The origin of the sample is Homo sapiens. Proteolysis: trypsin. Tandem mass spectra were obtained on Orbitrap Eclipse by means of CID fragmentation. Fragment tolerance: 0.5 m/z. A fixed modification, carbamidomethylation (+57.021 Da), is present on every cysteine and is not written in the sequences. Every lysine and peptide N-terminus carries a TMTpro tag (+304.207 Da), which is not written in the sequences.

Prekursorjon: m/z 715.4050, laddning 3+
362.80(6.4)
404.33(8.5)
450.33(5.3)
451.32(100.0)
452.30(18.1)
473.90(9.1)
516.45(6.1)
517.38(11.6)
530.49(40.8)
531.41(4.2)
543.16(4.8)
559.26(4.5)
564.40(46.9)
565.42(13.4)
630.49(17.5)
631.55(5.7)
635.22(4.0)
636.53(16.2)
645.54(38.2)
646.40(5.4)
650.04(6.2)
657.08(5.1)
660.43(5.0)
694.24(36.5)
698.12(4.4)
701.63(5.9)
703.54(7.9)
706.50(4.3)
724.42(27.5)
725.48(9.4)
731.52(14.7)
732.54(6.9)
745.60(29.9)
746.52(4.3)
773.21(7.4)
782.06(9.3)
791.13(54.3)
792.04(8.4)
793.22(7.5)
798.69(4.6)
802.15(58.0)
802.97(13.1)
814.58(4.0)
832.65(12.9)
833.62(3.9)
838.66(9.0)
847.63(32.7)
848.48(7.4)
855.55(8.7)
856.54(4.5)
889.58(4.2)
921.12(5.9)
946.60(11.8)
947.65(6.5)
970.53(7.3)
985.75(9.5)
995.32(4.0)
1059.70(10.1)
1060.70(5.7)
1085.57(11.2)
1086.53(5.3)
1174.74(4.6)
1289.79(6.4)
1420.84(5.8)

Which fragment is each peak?
451.32 is y1, 564.40 is y2, 724.42 is y3, 362.80 is y3^2, 855.55 is y4, 970.53 is y5, 1085.57 is y6, 657.08 is y9^2, 404.33 is b1, 517.38 is b2, 630.49 is b3, 731.52 is b4, 832.65 is b5, 889.58 is b6, 946.60 is b7, 473.90 is b7^2, 1059.70 is b8, 530.49 is b8^2, 1174.74 is b9, 1289.79 is b10, 645.54 is b10^2, 1420.84 is b11, 791.13 is b12^2, 847.63 is b13^2, 706.50 is y3-H2O, 636.53 is b10-H2O^2, 782.06 is b12-H2O^2, 838.66 is b13-H2O^2, 703.54 is a4, 452.30 is y1 iso1, 565.42 is y2 iso1, 631.55 is b3 iso1, 725.48 is y3 iso1, 732.54 is b4 iso1, 833.62 is b5 iso1, 856.54 is y4 iso1, 947.65 is b7 iso1, 1060.70 is b8 iso1, 1086.53 is y6 iso1

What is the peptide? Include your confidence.
VILTTGGIDDMCLK, 99%

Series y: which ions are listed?
y1, y2, y3, y4, y5, y6 and y9.

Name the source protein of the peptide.
T-complex protein 1 subunit alpha (TCP1, P17987), residues 285 to 298.